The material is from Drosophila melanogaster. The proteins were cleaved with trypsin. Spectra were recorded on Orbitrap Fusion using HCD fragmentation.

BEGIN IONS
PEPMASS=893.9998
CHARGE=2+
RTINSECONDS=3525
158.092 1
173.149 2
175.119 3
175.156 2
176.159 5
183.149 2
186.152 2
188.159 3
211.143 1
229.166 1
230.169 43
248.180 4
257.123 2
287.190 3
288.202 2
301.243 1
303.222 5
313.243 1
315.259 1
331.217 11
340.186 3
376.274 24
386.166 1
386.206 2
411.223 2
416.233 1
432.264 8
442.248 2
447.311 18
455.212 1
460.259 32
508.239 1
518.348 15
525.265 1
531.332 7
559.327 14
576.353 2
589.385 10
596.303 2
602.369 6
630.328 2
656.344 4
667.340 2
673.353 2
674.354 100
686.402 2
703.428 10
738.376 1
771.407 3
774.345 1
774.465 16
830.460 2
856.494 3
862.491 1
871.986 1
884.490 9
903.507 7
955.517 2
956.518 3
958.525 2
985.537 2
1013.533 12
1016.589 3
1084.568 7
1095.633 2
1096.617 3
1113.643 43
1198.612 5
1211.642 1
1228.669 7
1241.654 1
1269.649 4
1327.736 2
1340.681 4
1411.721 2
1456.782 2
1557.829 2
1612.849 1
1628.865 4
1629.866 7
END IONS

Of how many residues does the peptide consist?
Number of residues: 13.

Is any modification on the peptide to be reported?
Yes, it is modified: a TMT 6/10/11-plex tag on the N-terminus and a TMT 6/10/11-plex tag on K13.

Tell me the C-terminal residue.
Lysine (K)

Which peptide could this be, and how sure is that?
(tmt)-TEVDPLEANAAAK(tmt) (99%)

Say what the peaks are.
internal PL-CO: 183.15
internal PL: 211.14
tag ion: 230.17
internal ANA: 257.12
a1: 303.22
b1: 331.22
internal PLE: 340.19
y1: 376.27
internal EANA: 386.17
internal PLEA: 411.22
a2: 432.26
b2-H2O: 442.25
y2: 447.31
internal DPLE: 455.21
b2: 460.26
y3: 518.35
internal PLEAN: 525.27
a3: 531.33
b3: 559.33
y4: 589.39
internal PLEANA: 596.30
b4-H2O: 656.34
b4: 674.35
y5-NH3: 686.40
y5: 703.43
b5: 771.41
y6: 774.47
a6: 856.49
b6: 884.49
y7: 903.51
a7: 985.54
b7: 1013.53
y8: 1016.59
b8: 1084.57
y9-H2O: 1095.63
y9-NH3: 1096.62
y9: 1113.64
b9: 1198.61
y10-NH3: 1211.64
y10: 1228.67
a10: 1241.65
b10: 1269.65
y11: 1327.74
b11: 1340.68
b12: 1411.72
y12: 1456.78

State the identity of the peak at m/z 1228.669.
m/z 1228.669 = y10; the last 10 residues (DPLEANAAAK), charge 1+.